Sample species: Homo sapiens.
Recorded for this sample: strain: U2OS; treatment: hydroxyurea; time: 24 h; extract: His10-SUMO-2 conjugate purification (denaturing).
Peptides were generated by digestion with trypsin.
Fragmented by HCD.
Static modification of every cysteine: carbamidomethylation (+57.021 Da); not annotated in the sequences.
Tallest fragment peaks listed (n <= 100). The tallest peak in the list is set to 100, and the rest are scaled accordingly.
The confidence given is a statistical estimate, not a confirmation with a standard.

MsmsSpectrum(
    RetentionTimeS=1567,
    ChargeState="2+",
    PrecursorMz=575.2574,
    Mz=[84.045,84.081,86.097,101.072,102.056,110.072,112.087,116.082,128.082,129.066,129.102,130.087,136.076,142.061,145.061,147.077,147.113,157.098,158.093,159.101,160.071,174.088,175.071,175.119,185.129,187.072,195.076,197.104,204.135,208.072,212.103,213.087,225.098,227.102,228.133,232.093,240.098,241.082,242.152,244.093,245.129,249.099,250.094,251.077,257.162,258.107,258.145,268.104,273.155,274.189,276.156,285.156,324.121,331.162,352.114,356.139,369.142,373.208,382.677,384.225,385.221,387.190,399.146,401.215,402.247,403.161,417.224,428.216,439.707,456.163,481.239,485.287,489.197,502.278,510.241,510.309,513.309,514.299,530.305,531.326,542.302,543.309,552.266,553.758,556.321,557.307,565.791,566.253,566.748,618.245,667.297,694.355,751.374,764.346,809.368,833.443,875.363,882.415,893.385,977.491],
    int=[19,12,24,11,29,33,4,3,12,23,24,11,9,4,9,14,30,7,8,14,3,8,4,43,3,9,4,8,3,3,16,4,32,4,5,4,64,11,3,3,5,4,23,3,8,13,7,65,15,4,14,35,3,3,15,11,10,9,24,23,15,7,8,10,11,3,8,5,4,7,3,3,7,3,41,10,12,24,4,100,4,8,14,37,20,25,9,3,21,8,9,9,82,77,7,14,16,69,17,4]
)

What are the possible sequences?
(+43.01)-SHMGYEQVR
Confidence: 0.99

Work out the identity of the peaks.
y1 175.119, y2 274.189, y3 402.247, y5 694.355, y6 751.374, y7 882.415, y8^2 510.241, b2 268.104, b3 399.146, b4 456.163, y1-NH3 158.093, y2-NH3 257.162, y3-NH3 385.221, b2-H2O 250.094, precursor-H2O^2 566.253, precursor-NH3^2 566.748, imm. E-H2O 84.045, imm. Q 101.072, imm. E 102.056, imm. H 110.072, imm. R-NH3 112.087, imm. Y 136.076

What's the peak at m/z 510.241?
The peak at m/z 510.241 is assigned to y8^2, which represents the last 8 residues (HMGYEQVR), charge 2+.

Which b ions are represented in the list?
b2, b3 and b4.

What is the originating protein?
Zinc fingers and homeoboxes protein 1 (ZHX1, Q9UKY1), residues 807 to 815.